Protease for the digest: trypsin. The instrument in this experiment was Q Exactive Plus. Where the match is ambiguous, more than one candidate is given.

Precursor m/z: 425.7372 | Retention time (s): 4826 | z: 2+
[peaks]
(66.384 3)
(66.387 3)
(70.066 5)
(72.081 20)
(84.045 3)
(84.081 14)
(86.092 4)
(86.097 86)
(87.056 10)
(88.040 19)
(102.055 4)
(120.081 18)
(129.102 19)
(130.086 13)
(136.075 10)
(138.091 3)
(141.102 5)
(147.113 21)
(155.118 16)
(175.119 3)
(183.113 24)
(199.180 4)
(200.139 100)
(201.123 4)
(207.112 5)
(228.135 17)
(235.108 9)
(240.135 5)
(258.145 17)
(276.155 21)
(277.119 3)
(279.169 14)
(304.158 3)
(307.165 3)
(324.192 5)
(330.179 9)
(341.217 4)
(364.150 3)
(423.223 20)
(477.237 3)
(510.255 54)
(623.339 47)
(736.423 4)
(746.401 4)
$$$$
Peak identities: 147.113 y1 +K, 276.155 y2 +E, 423.223 y3 +F, 510.255 y4 +S, 623.339 y5 +I, 736.423 y6 +L, 228.135 b2 +NL, 341.217 b3 +I, 129.102 y1-18, 130.086 y1-17, 258.145 y2-18, 324.192 b3-17, 87.056 a1, 200.139 a2, 183.113 int(IS-18), 201.123 int(IS), 207.112 int(SF-28), 235.108 int(SF), 277.119 int(FE), 364.150 int(SFE), 477.237 int(ISFE), 84.045 Imm-E-18, 84.081 Imm-K-17, 86.097 Imm-L/I, 102.055 Imm-E, 120.081 Imm-F
Suggested sequence: NLISFEK
Certainty: confident
Modifications: none | Calculated monoisotopic mass: 849.4596 Da | Share of listed intensity explained: 80% | Bonds covered: 6 of 6